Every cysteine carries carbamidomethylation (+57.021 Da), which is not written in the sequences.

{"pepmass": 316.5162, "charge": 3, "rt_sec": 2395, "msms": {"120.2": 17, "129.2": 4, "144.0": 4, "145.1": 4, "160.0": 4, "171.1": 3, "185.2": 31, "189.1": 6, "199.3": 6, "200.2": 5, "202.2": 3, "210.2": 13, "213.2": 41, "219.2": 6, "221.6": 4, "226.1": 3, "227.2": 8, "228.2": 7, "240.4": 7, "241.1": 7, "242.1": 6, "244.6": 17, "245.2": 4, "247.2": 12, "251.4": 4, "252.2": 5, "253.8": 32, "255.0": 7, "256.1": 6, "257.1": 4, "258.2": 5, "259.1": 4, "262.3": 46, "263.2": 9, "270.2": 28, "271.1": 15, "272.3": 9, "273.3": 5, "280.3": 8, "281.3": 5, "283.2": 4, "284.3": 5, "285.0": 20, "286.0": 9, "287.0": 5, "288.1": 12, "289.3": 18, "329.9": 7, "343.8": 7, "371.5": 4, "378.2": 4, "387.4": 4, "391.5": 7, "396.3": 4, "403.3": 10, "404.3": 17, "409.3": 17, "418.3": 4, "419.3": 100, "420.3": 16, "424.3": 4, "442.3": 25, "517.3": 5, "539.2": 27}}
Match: KVVDPFSR (very likely)
Formula: C43H70N12O12
Precursor error: +3.3 ppm
Intensity explained: 27%
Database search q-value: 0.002
Protein: Small ribosomal subunit protein eS1 (RpS3A, P55830)
Order not fixed by the main ion series: K1-D4, S7-R8
Peak identities: {"120.2": "immonium F", "210.2": "b2-H2O", "253.8": "y4^2", "262.3": "y2", "270.2": "b5^2", "409.3": "y3", "442.3": "b4", "539.2": "b5"}

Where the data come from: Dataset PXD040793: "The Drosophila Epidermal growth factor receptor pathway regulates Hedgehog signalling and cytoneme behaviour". The sample is from Drosophila melanogaster. Sample conditions: material: whole larvae; genotype: act-Gal4, Gal80ts > UAS-Ihog-RFP; treatment: RFP-Trap pull-down of Ihog-RFP; time: 18 h transgene expression; extract: RFP-Trap immunoprecipitate. Proteins were proteolysed with trypsin. Instrument: LTQ Orbitrap Velos; fragmentation: CID. Low-resolution MS/MS; allow 0.5 m/z on fragment masses.